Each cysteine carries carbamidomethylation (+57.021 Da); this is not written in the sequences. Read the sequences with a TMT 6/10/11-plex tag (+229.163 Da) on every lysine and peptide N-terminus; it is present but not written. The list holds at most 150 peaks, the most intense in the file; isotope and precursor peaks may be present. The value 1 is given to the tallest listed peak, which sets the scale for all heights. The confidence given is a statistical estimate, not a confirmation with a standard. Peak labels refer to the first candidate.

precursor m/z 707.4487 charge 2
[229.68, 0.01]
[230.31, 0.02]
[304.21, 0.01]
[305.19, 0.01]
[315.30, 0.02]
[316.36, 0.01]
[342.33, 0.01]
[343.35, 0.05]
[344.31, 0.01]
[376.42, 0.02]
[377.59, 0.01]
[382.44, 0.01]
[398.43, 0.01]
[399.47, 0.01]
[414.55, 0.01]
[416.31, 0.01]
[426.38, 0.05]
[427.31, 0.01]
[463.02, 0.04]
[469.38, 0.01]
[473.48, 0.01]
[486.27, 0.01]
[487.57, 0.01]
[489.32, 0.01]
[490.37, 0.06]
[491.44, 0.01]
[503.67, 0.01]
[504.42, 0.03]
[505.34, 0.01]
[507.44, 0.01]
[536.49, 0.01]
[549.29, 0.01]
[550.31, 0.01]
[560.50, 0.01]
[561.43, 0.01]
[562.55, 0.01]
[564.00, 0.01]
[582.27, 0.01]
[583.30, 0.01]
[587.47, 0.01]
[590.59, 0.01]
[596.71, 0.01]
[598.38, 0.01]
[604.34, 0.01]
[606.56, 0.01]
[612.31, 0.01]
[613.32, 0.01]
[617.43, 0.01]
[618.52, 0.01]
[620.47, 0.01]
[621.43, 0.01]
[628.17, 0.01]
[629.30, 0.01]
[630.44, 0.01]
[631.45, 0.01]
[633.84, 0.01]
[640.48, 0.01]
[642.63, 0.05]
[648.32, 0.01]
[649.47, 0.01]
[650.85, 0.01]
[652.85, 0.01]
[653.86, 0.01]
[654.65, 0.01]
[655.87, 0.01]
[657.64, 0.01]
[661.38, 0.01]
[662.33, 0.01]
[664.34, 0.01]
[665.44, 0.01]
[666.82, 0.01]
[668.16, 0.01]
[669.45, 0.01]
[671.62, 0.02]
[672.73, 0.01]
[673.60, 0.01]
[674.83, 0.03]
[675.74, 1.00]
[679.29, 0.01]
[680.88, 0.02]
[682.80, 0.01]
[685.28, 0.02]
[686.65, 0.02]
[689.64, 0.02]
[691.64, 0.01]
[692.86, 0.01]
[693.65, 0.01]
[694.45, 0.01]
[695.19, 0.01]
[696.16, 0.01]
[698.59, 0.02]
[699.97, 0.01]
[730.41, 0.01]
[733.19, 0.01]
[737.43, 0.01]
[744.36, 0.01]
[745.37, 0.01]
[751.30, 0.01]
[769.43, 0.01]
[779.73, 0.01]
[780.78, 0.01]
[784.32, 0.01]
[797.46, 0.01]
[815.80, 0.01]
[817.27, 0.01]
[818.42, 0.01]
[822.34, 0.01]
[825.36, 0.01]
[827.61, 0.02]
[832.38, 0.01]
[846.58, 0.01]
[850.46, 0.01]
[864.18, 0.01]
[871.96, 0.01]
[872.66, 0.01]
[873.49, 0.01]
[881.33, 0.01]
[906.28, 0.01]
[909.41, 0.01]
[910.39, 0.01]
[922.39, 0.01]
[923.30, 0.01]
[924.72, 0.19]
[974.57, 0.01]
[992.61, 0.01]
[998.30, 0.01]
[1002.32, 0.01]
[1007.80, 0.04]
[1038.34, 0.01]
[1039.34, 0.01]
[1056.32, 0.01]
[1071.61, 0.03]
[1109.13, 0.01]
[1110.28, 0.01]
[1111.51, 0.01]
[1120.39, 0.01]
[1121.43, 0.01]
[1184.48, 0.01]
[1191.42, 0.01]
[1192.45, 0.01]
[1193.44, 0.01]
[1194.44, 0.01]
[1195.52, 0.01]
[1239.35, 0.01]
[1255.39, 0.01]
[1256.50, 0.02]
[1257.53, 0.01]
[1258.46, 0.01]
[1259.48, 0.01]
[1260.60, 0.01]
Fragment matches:
| m/z | ion |
|---|---|
| 376.42 | y(1) +K |
| 504.42 | y(2) +Q |
| 827.61 | y(5) +PLI |
| 924.72 | y(6) +P |
| 463.02 | y(6)^2+ |
| 1071.61 | y(7) +M(ox) |
| 343.35 | b(1) +L |
| 490.37 | b(2) +M(ox) |
| 698.59 | prec-18^2+ |
| 377.59 | y(1) isotope |
| 491.44 | b(2) isotope |
| 505.34 | y(2) isotope |
Call: LM(ox)PPLIQK
Assignment confidence: 99%
Modified residues: oxidation on M2; Chemical formula: C60[13C]8H118N12[15N]2O15S; Error: -0.2 ppm; Intensity explained: 20%; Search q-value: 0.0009; Measured neutral mass: 1412.883 Da; Order taken from the database: P4-I6

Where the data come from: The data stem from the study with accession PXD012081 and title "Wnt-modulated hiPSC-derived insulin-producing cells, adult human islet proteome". This one is from Homo sapiens. Sample conditions: run type: fraction series; material: hiPSC-derived pancreatic endocrine cells and adult pancreatic islets (mixed in TMT pool); extract: basic pH reversed-phase peptide fraction. Protease used: trypsin. The mass spectrometer used was Orbitrap Fusion, with CID as the fragmentation method. Fragment masses are of low resolution, good to about 0.5 m/z.